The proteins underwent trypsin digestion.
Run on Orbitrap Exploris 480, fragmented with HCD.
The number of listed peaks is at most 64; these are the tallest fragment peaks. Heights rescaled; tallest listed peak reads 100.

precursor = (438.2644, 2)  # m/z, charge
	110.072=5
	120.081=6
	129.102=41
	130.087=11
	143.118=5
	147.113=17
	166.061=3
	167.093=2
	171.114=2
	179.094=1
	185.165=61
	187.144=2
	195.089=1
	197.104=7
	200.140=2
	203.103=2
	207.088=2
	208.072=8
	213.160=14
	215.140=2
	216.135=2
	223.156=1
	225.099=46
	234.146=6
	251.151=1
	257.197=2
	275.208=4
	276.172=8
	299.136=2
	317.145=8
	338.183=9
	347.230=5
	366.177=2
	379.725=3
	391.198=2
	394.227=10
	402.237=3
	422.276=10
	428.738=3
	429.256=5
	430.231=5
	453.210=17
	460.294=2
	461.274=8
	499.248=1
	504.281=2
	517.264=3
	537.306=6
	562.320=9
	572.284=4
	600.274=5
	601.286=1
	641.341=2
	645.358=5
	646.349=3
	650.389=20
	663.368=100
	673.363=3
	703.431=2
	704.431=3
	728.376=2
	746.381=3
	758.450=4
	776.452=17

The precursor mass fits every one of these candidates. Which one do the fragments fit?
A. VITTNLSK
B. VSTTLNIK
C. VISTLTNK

A, namely VITTNLSK. b and y ions matched in the spectrum: 8 for A, 2 for B and 4 for C.

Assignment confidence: 0.99
Peak annotations: y6 = 663.368; a2 = 185.165; y1-H2O = 129.102; y7 = 776.452; y1 = 147.113; b2 = 213.160; y1-NH3 = 130.087; y5 = 562.320; TTN internal = 317.145; y4 = 461.274; y2 = 234.146; ITTN internal = 430.231; y6-H2O = 645.358; parent-H2O++ = 429.256; y3 = 347.230; y7-H2O++ = 379.725; TTN-H2O internal = 299.136; y2-H2O = 216.135; IT-CO internal = 187.144; TT internal = 203.103; IT internal = 215.140